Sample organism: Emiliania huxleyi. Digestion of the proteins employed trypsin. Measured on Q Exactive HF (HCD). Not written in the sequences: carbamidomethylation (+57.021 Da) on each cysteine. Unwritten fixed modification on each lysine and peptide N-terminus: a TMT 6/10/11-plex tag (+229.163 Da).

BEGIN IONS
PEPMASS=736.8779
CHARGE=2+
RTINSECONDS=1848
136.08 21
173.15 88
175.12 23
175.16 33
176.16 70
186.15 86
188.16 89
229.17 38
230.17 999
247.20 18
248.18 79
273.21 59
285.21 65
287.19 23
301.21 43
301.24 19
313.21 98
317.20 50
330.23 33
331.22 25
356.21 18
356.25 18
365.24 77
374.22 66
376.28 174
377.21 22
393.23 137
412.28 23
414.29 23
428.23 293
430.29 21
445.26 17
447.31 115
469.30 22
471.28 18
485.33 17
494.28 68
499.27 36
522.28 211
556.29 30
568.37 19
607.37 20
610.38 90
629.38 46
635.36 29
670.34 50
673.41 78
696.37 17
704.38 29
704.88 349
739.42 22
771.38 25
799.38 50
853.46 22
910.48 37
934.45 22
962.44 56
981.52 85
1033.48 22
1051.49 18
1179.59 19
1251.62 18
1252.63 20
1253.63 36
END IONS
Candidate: M(+15.99)DAGNEYAK [90%]
Modifications: oxidation on M1; Chemical formula: C57[13C]8H103N13[15N]2O21S; Monoisotopic mass: 1471.7383 Da; Precursor mass error: +2.0 ppm; Matched intensity: 55%; Bonds covered: 8 of 8; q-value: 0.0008; Stretches of unproven order: none
Matched peaks: y1 376.28, y2 447.31, y3 610.38, y4 739.42, y5 853.46, y6 910.48, y7 981.52, b1 377.21, y2-NH3 430.29, b2-CH4SO 428.23, b3-CH4SO 499.27, b4-CH4SO 556.29, b5-CH4SO 670.34, b6-CH4SO 799.38, b7-CH4SO 962.44, b8-CH4SO 1033.48, parent-CH4SO^2 704.88, immonium Y 136.08, tag ion 230.17